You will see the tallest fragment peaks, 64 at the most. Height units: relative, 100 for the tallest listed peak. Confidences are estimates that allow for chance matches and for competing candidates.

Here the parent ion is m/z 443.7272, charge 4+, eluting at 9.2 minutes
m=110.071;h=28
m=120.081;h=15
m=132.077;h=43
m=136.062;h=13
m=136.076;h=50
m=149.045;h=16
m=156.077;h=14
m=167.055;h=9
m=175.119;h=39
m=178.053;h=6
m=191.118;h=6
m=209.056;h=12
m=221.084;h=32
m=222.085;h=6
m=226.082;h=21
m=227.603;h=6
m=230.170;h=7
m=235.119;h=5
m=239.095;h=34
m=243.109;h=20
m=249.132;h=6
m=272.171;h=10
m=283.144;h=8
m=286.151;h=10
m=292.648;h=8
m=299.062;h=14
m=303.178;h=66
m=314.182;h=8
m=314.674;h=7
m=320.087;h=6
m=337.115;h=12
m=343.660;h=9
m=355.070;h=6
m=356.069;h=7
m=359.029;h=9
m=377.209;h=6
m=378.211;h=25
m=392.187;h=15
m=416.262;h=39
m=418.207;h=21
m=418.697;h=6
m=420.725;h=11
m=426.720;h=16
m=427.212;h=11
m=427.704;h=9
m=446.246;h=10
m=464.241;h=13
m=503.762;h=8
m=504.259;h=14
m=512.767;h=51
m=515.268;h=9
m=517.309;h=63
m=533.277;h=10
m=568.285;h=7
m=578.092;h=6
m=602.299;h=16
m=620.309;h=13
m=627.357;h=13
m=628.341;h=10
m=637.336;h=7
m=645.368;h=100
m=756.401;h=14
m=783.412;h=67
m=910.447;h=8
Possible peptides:
1. (tmt)-DTSSQPSSTSHRPR	firm, 99%
Modifications: a TMT 6/10/11-plex tag on the N-terminus
Formula: C68[13C]4H119N24[15N]O27
Precursor mass error: -0.8 ppm
Share of listed intensity explained: 22%
From protein: WD repeat and FYVE domain-containing protein 3 (Wdfy3, Q6VNB8)
Location: 3281-3294
Protein's organism: Mus musculus
Measured neutral mass: 1770.880 Da
Labelled peaks: 110.07 -> imm H; 175.12 -> y_1; 230.17 -> tag ion; 272.17 -> y_2; 377.21 -> y_6²⁺; 420.73 -> y_7²⁺; 446.25 -> b_2; 464.24 -> y_8²⁺; 503.76 -> y_9-H2O²⁺; 504.26 -> y_9-NH3²⁺; 512.77 -> y_9²⁺; 515.27 -> b_3-H2O; 533.28 -> b_3; 568.29 -> y_10-NH3²⁺; 602.30 -> b_4-H2O; 620.31 -> b_4; 910.45 -> y_8-NH3

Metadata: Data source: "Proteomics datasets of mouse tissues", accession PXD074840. Source species: Mus musculus. Digestion protease: trypsin. Fragmentation: HCD; instrument: Orbitrap Exploris 240.